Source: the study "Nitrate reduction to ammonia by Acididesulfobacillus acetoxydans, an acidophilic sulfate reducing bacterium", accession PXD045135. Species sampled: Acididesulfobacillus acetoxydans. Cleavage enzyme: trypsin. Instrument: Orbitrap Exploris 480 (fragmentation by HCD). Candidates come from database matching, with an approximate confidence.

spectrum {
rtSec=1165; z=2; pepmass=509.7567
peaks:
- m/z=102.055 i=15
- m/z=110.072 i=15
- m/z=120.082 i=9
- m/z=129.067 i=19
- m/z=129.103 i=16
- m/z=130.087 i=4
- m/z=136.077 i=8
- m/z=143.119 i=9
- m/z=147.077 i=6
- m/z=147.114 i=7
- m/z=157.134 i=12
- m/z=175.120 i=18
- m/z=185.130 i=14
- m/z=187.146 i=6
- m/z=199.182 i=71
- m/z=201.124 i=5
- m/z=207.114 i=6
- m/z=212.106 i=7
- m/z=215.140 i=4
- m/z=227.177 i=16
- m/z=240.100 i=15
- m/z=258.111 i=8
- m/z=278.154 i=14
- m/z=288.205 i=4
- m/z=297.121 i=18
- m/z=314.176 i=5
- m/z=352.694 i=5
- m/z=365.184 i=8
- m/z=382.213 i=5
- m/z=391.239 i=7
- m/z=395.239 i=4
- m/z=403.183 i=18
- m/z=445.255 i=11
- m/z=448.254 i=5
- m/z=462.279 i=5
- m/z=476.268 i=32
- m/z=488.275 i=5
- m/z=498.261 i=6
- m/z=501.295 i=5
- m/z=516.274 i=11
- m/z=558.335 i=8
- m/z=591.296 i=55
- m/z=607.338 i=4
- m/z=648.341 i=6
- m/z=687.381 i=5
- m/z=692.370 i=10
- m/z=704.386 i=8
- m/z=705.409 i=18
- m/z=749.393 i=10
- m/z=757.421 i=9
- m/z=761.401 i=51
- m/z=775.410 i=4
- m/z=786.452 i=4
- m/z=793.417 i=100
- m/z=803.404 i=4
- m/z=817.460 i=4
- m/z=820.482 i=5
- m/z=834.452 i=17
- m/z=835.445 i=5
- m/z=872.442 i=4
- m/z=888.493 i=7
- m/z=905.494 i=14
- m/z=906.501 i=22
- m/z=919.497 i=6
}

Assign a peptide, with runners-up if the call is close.
EQGLDGMIR [near certain, 99%]

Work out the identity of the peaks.
175.120 (y1) | 288.205 (y2) | 476.268 (y4) | 591.296 (y5) | 704.386 (y6) | 352.694 (y6^2) | 761.401 (y7) | 258.111 (b2) | 872.442 (y8-17) | 240.100 (b2-18) | 297.121 (b3-18) | 102.055 (a1)
Apparently also in the isolation window: IITTEAIMK (2+, m/z 510.30): 147.114 (y1) | 227.177 (b2) | 278.154 (y2) | 391.239 (y3) | 462.279 (y4) | 692.370 (y6) | 793.417 (y7) | 906.501 (y8)